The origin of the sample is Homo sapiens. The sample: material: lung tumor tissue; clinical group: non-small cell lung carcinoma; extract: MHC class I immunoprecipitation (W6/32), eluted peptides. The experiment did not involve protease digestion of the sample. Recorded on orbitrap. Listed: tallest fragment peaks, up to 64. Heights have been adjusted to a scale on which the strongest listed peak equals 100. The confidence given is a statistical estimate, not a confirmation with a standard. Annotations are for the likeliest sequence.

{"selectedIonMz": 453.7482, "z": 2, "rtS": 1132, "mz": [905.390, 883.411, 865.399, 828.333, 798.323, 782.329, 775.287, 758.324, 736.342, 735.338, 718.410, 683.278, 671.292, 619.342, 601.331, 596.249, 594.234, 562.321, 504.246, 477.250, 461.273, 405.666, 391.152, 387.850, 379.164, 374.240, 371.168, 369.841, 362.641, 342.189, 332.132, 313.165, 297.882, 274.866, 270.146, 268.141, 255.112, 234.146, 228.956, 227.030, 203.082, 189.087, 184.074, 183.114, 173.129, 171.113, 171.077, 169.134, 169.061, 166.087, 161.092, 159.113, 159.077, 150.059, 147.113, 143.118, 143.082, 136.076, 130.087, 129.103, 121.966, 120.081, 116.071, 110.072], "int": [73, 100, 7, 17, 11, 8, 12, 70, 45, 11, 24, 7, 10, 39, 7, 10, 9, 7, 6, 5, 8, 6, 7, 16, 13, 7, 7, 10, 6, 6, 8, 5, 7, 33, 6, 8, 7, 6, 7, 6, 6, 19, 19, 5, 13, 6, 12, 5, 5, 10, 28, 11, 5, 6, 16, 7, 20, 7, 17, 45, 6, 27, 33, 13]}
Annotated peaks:
129.103	y1-H2O
619.342	y6
161.092	a2
718.410	y7
189.087	b2
130.087	y1-NH3
147.113	y1
171.077	b2-H2O
461.273	y4
374.240	y3
562.321	y5
601.331	y6-H2O
270.146	b3-H2O
Likeliest peptide: STVGTSNLK [0.99]
Calculated monoisotopic mass: 905.4818 Da | Precursor mass error: +0.0 ppm | Backbone bonds with an ion: 6 of 8 | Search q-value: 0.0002